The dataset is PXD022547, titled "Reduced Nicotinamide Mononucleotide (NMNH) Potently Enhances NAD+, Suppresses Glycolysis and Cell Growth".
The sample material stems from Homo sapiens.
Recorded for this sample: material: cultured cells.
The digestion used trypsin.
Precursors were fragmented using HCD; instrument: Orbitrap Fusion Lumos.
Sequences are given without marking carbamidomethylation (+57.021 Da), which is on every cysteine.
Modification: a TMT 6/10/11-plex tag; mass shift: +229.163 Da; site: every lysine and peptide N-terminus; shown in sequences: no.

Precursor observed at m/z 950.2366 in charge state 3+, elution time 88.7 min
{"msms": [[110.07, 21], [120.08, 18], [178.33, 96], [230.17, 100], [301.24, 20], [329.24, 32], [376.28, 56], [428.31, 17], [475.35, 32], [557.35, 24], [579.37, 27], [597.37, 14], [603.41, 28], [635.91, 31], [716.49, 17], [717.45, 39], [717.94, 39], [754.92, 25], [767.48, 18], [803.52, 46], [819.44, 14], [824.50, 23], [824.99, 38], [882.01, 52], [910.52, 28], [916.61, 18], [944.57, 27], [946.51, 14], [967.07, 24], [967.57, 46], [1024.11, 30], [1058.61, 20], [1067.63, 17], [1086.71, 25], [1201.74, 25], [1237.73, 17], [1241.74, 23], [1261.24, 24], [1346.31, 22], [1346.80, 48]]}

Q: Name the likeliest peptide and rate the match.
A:
* VVEVGSKIYVDDGLISLQVK | almost certain

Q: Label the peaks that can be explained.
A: 230.17 whole tag; 301.24 a1+; 329.24 b1+; 376.28 y1+; 428.31 b2+; 475.35 y2+; 557.35 b3+; 579.37 b7++; 603.41 y3+; 635.91 b8++; 716.49 y4+; 717.45 b9++; 803.52 y5+; 824.50 b11++; 824.99 b11++ isotope; 882.01 b12++; 910.52 b13++; 916.61 y6+; 944.57 precursor-NH3+++; 967.07 b14++; 967.57 b14++ isotope; 1058.61 b16-NH3++; 1086.71 y8+; 1201.74 y9+

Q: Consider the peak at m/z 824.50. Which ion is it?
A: The signal at m/z 824.50 corresponds to b11++, namely the first 11 residues (VVEVGSKIYVD), charge 2+.

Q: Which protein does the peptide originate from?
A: Pyruvate kinase PKM (PKM, P14618), residues 167 to 186.

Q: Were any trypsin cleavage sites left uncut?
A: Uncut after K7; total 1.

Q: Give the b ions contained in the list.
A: b1, b2, b3, b7, b8, b9, b11, b12, b13 and b14.